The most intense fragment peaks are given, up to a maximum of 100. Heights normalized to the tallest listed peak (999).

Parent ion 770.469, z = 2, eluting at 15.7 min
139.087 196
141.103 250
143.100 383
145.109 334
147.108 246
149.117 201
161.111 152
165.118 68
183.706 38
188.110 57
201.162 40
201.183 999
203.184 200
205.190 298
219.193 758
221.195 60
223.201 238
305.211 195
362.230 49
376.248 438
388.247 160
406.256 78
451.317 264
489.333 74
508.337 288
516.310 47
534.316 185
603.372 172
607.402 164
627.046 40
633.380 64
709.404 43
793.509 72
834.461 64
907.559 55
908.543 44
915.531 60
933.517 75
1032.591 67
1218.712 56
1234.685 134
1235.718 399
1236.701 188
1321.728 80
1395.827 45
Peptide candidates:
- [+304.2054]-TQVNSVVGK[+304.2054] - very strong, 99%
Modifications: an iTRAQ 8-plex tag on the N-terminus and an iTRAQ 8-plex tag on K9
Chemical formula: C53[13C]14H118N18[15N]2O20
Explained intensity: 23%
Backbone bonds with an ion: 8 of 8
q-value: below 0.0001
Order taken from the database: none
Peaks accounted for:
451.32 y1
508.34 y2
607.40 y3
793.51 y5
907.56 y6
406.26 b1
534.32 b2
633.38 b3
834.46 b5
933.52 b6
1032.59 b7
388.25 y5-H2O++
516.31 b2-H2O
915.53 b6-H2O
305.21 cleaved tag

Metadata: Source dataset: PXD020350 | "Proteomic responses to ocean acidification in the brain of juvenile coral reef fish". organism=Acanthochromis polyacanthus. Experimental condition: material: whole brain; time: juvenile, 5 weeks old; extract: protein, tryptic peptides, SCX fractionated; mixed channels: control and elevated CO2 (short-term, long-term, inter-generational) for sensitive and tolerant parental phenotypes. Proteins were proteolysed with trypsin. Instrument | Q Exactive HF.